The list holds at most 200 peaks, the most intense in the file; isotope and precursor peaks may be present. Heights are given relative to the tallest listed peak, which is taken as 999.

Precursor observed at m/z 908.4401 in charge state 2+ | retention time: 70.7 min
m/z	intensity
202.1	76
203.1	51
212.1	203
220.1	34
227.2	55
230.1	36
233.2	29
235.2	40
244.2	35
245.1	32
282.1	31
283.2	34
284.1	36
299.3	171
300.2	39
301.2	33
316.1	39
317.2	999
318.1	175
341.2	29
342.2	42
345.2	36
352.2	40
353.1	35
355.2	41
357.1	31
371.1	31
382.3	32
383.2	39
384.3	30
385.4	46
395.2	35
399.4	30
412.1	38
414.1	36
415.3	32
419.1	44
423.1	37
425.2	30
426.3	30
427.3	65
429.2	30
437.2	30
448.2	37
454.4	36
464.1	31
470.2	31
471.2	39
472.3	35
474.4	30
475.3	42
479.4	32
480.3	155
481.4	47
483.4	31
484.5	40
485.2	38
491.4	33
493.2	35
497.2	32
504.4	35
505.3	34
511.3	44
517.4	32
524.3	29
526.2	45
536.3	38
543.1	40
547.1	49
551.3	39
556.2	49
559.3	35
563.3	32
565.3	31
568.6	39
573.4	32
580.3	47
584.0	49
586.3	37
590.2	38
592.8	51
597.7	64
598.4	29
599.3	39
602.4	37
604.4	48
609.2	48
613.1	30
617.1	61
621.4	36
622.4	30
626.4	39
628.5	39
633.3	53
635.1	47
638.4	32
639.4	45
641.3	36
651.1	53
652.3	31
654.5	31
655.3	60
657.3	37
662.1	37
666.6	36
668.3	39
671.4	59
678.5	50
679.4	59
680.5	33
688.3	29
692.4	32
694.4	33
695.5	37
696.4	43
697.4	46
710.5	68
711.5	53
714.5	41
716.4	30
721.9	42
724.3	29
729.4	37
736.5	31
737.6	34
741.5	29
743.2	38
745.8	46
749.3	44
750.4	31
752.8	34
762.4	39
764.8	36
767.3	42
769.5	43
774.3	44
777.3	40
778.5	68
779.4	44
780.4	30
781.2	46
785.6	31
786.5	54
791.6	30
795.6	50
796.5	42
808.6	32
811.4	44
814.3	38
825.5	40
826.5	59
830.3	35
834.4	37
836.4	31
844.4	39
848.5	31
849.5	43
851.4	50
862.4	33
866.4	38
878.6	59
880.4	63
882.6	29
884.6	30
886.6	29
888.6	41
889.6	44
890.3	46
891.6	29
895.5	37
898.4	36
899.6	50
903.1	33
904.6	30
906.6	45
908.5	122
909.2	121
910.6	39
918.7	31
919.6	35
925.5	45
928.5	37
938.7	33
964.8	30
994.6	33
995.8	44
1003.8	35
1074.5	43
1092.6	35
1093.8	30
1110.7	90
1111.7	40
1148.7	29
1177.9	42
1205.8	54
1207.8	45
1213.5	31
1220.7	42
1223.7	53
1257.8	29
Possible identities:
- VAGNGPLGEAEDLLYPGGS: 0.99
PTMs: none | Elemental formula: C79H122N20O29 | Precursor mass error: -1.7 ppm | Matched intensity: 17% | Bonds covered: 6 of 18 | Precursor neutral mass: 1814.866 Da | Residues whose order the peaks leave open: V1-E9, A10-D12, G17-S19
Fragment matches: 220.1 (y3); 317.2 (y4); 480.3 (y5); 795.6 (b9); 1110.7 (b12); 1223.7 (b13); 299.3 (y4-H2O); 382.3 (b5-NH3); 481.4 (y5 isotope); 1111.7 (b12 isotope)

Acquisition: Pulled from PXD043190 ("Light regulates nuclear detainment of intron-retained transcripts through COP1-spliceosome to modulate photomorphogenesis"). Species of origin: Arabidopsis thaliana. Sample details: genotype: DCS4 overexpression (Flag tag); treatment: immunoprecipitation bait DCS4 (Flag tag). For digestion, trypsin was used. Fragment spectra were generated by HCD and measured on Orbitrap Fusion. Fragment masses are of low resolution, good to about 0.5 m/z.